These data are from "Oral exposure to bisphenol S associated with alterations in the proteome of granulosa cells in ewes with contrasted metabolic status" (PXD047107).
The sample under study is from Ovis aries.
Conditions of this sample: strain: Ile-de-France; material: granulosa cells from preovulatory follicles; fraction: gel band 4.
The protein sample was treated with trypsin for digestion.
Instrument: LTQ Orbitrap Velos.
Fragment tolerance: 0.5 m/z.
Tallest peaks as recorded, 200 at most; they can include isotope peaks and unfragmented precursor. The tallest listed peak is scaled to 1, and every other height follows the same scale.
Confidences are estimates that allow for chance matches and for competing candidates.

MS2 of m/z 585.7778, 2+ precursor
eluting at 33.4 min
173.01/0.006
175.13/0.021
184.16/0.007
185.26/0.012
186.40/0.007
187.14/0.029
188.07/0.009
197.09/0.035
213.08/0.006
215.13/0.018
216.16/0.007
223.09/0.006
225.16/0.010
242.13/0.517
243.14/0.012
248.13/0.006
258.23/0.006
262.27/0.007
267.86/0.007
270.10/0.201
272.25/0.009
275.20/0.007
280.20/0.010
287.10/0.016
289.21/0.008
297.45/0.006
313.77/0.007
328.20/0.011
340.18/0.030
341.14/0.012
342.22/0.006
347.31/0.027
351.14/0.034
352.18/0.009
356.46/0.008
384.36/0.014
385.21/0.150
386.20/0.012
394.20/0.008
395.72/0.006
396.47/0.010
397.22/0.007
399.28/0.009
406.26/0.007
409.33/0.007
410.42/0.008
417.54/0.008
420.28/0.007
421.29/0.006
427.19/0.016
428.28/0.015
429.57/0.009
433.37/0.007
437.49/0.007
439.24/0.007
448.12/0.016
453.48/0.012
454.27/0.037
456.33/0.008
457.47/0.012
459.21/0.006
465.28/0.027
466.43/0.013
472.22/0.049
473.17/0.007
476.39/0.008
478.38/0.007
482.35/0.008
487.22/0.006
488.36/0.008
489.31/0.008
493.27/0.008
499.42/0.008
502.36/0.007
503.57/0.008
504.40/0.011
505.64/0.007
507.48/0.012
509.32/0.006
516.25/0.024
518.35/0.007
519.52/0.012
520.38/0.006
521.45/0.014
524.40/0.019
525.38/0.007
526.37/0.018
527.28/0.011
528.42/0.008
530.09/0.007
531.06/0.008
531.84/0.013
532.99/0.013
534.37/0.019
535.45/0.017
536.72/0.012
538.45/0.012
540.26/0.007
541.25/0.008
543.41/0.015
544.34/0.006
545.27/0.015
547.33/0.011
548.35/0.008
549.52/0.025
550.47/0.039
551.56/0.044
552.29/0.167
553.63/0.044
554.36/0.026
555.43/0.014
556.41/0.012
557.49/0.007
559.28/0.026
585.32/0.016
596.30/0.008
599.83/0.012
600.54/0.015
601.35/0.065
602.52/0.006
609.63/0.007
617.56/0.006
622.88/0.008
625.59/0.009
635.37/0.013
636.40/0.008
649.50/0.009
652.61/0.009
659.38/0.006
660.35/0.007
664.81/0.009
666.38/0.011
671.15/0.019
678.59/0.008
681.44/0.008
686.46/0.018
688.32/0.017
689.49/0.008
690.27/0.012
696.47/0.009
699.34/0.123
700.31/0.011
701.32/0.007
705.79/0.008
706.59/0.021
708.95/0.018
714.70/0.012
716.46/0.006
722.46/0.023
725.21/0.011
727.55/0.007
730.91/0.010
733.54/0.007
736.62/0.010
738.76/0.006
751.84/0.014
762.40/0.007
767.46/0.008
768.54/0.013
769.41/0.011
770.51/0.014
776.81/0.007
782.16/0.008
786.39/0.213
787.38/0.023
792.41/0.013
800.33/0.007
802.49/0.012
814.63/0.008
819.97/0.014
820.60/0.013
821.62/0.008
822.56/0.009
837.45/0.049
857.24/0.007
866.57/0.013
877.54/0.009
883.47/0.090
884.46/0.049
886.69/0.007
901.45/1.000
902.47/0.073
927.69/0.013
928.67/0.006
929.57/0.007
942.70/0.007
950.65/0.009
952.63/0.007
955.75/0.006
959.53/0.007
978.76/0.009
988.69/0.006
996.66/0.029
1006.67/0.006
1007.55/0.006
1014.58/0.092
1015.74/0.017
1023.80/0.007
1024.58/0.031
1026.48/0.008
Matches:
1. [+57.0215]-VLDSFSNGM[+15.9949]K - fairly confident, 85%
Modified residues: carbamidomethylation on the N-terminus and oxidation on M9 | Formula: C49H79N13O18S | Calculated mass: 1169.5387 Da | Intensity explained: 59% | Order not shown by the fragments: G8-M9
Fragment annotation:
y3+ 351.14
y4+ 465.28
y5+ 552.29
y6+ 699.34
y7+ 786.39
y8+ 901.45
y9+ 1014.58
b2+ 270.10
b3+ 385.21
b4+ 472.22
b6+ 706.59
b9+ 1024.58
y8-H2O+ 883.47
b4-H2O+ 454.27
b5-H2O+ 601.35
a2+ 242.13
y3+ isotope 352.18
b3+ isotope 386.20
b4+ isotope 473.17
b5-H2O+ isotope 602.52
y6+ isotope 700.31
y7+ isotope 787.38
y8+ isotope 902.47
y9+ isotope 1015.74